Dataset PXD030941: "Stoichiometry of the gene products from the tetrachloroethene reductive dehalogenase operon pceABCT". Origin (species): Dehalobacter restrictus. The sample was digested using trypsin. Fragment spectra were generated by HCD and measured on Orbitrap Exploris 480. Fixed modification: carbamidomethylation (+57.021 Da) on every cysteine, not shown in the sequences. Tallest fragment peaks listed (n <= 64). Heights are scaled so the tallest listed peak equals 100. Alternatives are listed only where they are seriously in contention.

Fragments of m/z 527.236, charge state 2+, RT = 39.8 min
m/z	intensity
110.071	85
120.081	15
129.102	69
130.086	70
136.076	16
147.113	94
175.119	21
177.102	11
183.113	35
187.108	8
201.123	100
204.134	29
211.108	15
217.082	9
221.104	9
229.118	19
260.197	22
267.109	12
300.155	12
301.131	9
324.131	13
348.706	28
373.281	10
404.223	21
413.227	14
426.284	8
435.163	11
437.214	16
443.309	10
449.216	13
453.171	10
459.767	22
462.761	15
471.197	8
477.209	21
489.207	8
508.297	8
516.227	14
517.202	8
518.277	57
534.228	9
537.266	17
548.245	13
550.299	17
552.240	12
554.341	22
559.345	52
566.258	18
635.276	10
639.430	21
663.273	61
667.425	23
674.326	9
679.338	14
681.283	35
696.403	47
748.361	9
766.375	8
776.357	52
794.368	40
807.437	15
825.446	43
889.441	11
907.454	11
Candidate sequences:
#1 TDYHFADGK: almost certain, 98%
Modifications: none | Monoisotopic mass: 1052.4563 Da | Share of listed intensity explained: 29% | Bond coverage: 5 of 8 | Source protein: Cobaltochelatase subunit CobN (cobN, A0A857DGR8) | Species: Dehalobacter restrictus | Measured neutral mass: 1052.457 Da | Residues the ladder does not order: T1-D2, F5-D7
Peak annotations: y1 147.113, y2 204.134, y5 537.266, y6 674.326, b2 217.082, b4 517.202, y1-H2O 129.102, y1-NH3 130.086, y2-NH3 187.108, a4 489.207, int. HFAD 471.197, H immonium 110.071, F immonium 120.081, Y immonium 136.076
Likely also present: EVEHGELLK (2+, m/z 527.28): b2 229.118, y2 260.197, y3 373.281, b5 552.240, y5 559.345, b6 681.283, y6 696.403, b7 794.368, y7 825.446, b8 907.454